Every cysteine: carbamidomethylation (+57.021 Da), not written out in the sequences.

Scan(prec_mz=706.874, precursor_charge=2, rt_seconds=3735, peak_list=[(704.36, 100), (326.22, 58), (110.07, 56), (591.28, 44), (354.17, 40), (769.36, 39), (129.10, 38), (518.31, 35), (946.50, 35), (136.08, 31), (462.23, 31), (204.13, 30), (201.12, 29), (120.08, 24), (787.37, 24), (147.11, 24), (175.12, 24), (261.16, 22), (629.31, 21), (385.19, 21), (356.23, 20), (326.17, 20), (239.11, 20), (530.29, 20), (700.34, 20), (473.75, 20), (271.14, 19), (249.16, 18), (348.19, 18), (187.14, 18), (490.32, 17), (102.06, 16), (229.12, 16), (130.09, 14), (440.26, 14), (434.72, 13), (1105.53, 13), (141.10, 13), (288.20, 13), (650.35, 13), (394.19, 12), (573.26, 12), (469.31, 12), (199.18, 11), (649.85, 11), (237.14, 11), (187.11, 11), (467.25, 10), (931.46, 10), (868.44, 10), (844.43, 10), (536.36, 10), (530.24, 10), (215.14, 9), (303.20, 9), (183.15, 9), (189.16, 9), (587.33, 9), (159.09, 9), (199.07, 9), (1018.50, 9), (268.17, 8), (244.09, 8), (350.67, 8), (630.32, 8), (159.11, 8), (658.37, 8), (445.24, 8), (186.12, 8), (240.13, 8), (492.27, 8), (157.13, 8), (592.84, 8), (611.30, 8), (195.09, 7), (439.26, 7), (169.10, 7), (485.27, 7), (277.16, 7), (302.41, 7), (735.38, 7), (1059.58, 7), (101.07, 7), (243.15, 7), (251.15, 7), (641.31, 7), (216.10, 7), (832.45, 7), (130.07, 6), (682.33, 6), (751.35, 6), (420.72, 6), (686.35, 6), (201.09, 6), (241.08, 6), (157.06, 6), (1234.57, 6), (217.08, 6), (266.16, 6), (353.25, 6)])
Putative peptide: (pyro)-QEILK(gg)LENSGGK
Assignment confidence: 99%
Mods: cyclisation to pyroglutamate on the N-terminus and a diglycine remnant of ubiquitin on K5
Calculated monoisotopic mass: 1411.7307 Da
Intensity explained: 37%
Protein: Tectonic-like complex member MKS1 (MKS1, Q9NXB0)
Position in protein: 109-120
Species: Homo sapiens
Precursor neutral mass: 1411.733 Da
Order not shown by the fragments: Q1-E2
Fragment assignments:
- Imm-Q, 101.07
- Imm-E, 102.06
- y1-H2O, 129.10
- y1-NH3, 130.09
- y1, 147.11
- y2-H2O, 186.12
- y2-NH3, 187.11
- y2, 204.13
- b2, 241.08
- y3-H2O, 243.15
- y3, 261.16
- a3, 326.17
- y4, 348.19
- b3, 354.17
- a4, 439.26
- y5, 462.23
- b4, 467.25
- int(ILK(gg)), 469.31
- y8^2, 473.75
- int(K(gg)LE), 485.27
- y9^2, 530.29
- y6-H2O, 573.26
- y6, 591.28
- y7-H2O, 686.35
- y7, 704.36
- y8, 946.50
- y9, 1059.58
Likely co-fragmented peptide: HTFSGVASVESSSGEAFHVGK, charge 3, m/z 707.34; its peaks: b2 239.11, y3 303.20, y4 440.26, b5 530.24, y5 587.33, b6 629.31, y6 658.37, b7 700.34, b8 787.37, y8 844.43, y9 931.46, y10 1018.50, y11 1105.53, y12 1234.57

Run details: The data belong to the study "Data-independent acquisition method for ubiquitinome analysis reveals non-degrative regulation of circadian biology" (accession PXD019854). The sample was sourced from Homo sapiens. Recorded for this sample: strain: U2OS; material: cells; treatment: MG132 (proteasome inhibitor); dose: 10 µM; time: 4 h; medium: DMEM with 10% fetal bovine serum; extract: diGly (K-ε-GG) antibody enrichment; fraction: pool P2. The digest was prepared with trypsin. Data were collected with HCD fragmentation on Q Exactive.